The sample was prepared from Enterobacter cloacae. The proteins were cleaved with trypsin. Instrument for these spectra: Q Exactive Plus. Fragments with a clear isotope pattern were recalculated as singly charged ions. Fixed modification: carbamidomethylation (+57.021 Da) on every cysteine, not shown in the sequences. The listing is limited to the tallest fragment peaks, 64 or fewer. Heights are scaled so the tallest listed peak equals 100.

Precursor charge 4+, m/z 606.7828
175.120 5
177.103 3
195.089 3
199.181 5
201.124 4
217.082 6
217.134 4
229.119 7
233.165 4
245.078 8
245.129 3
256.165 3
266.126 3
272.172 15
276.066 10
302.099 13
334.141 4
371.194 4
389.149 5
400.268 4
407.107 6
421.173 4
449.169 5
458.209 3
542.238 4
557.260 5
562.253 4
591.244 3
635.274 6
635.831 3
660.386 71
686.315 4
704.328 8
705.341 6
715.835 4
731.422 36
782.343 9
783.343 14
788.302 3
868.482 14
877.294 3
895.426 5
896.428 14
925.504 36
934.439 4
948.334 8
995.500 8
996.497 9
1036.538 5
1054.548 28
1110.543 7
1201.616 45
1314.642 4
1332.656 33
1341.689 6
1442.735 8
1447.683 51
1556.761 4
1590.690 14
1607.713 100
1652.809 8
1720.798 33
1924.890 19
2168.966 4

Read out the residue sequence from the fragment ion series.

For precursor m/z 606.7828 and charge 4+: neutral mass 2423.102 Da.

y ions read from the C-terminal end; the starting point is water plus a proton (19.018):
y1 175.120: +156.102 = R
y2 272.172: +97.052 = P
y3 400.268: +128.096 = K
y5 660.386: +260.118 = perhaps L/I + M(+15.99), or P + Y (order unknown)
y6 731.422: +71.036 = A
y7 868.482: +137.060 = H
y8 925.504: +57.022 = G
y9 1054.548: +129.044 = E
y10 1201.616: +147.068 = F
y11 1332.656: +131.040 = M
y12 1447.683: +115.027 = D
y13 1607.713: +160.030 = C(+57.02)
y14 1720.798: +113.085 = L/I
y16 1924.890: +204.092 = perhaps F + G (order unknown)
y18 2168.966: +244.076 = perhaps D + E, or M(+15.99) + P (order unknown)
The last y ion falls 255.14 short of MH+, which corresponds to a gap of unknown composition

b ions read from the N-terminal end; the starting point is a proton (1.007):
b(n) 256.165: +255.158 = perhaps R + V (order unknown)
b(n) 371.194: +115.029 = D
b(n) 557.260: +186.066 = perhaps W, or A + D, or E + G (order unknown)
b(n) 704.328: +147.068 = F

b 371.194 plus y 1924.890 differs from the neutral mass plus two protons by 129.03 = E
b 557.260 plus y 1924.890 differs from the neutral mass plus two protons by 57.03 = G

From these steps alone: <gap 255.158>DEGFLCDMFEGHA<gap 260.118>KPR. L is written for L/I.

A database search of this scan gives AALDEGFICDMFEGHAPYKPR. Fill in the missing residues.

Gap 255.158 -> AAL (255.158)
Gap 260.118 -> PY (260.116)
The peptide's calculated mass is 2423.104 Da.

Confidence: 99%
Identified fragments: 175.120 is y1, 272.172 is y2, 400.268 is y3, 660.386 is y5, 731.422 is y6, 868.482 is y7, 925.504 is y8, 1054.548 is y9, 1201.616 is y10, 1332.656 is y11, 1447.683 is y12, 1607.713 is y13, 1720.798 is y14, 934.439 is y15++, 1924.890 is y16, 2168.966 is y18, 256.165 is b3, 371.194 is b4, 557.260 is b6, 704.328 is b7, 1036.538 is y9-H2O, 1314.642 is y11-H2O, 715.835 is y12-NH3++, 1590.690 is y13-NH3, 686.315 is b7-H2O, 195.089 is int. GH, 201.124 is int. LD-CO, 217.082 is int. DE-CO, 229.119 is int. LD, 245.078 is int. DE, 266.126 is int. GHA, 276.066 is int. CD, 302.099 is int. DEG, 334.141 is int. EGF, 389.149 is int. ICD, 407.107 is int. CDM, 449.169 is int. DEGF